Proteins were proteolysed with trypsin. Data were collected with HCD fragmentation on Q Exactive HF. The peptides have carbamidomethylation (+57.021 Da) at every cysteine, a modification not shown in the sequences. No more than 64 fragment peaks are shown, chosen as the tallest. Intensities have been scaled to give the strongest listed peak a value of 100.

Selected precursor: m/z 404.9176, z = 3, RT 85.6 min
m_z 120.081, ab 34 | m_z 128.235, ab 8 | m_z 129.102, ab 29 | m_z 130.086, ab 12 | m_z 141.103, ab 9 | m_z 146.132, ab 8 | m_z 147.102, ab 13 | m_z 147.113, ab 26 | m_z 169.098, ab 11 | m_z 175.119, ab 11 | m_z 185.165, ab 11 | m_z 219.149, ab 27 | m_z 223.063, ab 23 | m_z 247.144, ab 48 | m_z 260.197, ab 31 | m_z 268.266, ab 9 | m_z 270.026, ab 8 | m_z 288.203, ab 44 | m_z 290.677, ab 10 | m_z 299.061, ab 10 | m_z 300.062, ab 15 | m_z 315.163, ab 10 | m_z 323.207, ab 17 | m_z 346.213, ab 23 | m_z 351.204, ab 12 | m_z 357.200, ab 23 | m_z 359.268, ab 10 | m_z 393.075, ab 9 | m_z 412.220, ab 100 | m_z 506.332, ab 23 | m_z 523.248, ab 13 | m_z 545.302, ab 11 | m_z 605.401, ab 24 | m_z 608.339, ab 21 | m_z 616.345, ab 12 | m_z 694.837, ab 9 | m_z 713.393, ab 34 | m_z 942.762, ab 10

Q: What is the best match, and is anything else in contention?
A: KEPGPVVFVLK
Conf.: secure

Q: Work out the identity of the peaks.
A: 147.113 y1 | 260.197 y2 | 359.268 y3 | 506.332 y4 | 605.401 y5 | 412.220 b4 | 608.339 b6 | 129.102 y1-H2O | 130.086 y1-NH3 | 169.098 b3-H2O++ | 346.213 int VVF | 351.204 int PGPV | 120.081 Imm-F

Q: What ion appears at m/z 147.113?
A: The peak at m/z 147.113 comes from y1, that is, the last residue (K), charge 1+.

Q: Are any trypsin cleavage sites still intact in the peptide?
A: After K1; 1 in total.

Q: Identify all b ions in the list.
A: b4 and b6.